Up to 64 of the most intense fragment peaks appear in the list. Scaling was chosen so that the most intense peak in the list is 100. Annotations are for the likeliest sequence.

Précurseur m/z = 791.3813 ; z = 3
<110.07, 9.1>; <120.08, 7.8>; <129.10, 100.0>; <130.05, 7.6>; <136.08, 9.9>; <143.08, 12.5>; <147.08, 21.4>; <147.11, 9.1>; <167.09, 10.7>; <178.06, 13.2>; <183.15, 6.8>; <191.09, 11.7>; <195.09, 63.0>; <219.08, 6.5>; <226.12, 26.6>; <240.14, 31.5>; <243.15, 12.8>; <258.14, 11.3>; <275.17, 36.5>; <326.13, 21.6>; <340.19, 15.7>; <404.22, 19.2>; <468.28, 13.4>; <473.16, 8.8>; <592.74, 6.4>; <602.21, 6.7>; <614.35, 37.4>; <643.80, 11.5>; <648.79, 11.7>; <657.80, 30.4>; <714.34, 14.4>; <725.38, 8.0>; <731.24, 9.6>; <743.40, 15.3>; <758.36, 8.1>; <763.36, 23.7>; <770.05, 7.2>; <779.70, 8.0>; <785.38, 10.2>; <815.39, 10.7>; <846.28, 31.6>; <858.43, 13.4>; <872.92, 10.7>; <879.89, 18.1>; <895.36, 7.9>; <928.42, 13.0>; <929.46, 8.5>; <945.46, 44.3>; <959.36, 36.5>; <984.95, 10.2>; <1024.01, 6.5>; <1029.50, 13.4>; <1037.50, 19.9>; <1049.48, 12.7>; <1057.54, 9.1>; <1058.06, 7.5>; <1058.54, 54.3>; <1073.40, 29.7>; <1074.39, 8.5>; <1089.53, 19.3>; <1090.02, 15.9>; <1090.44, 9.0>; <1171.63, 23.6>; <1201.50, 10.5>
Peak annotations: H immonium (110.07), y1-NH3 (130.05), y1 (147.08), a2 (167.09), b2 (195.09), internal NK (243.15), y2-NH3 (258.14), y2 (275.17), b3 (326.13), internal EPI (340.19), y3 (404.22), internal PIEK (468.28), b4 (473.16), b10-NH3 2+ (592.74), b5 (602.21), y5 (614.35), b11-H2O 2+ (648.79), b11 2+ (657.80), b12 2+ (714.34), b6 (731.24), y6 (743.40), precursor-CH4SO 3+ (770.05), precursor-H2O 3+ (785.38), b7 (846.28), y7 (858.43), b15 2+ (879.89), b16 2+ (928.42), y8 (945.46), b8 (959.36), b17 2+ (984.95), y17 2+ (1024.01), b18 2+ (1049.48), y9 (1058.54), b9 (1073.40), y18 2+ (1089.53), y10 (1171.63), b10 (1201.50)
Top hit: GHMM[+15.9949]EEDINKILSDEPIEKQ
Reliability: 0.98
Precursor error: +7.8 ppm | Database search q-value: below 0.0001 | Measured neutral mass: 2371.122 Da | Residues whose order the peaks leave open: G1-H2

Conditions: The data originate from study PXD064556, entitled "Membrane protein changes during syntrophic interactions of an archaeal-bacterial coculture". The study's record names Nitratidesulfovibrio vulgaris str. Hildenborough and Methanococcus maripaludis S2. Experimental condition: treatment: monoculture; material: whole cells; medium: CCMA medium, anaerobic, 37 °C; time: stationary phase. The digest was prepared with trypsin. Instrument: Orbitrap Exploris 480; fragmentation: HCD.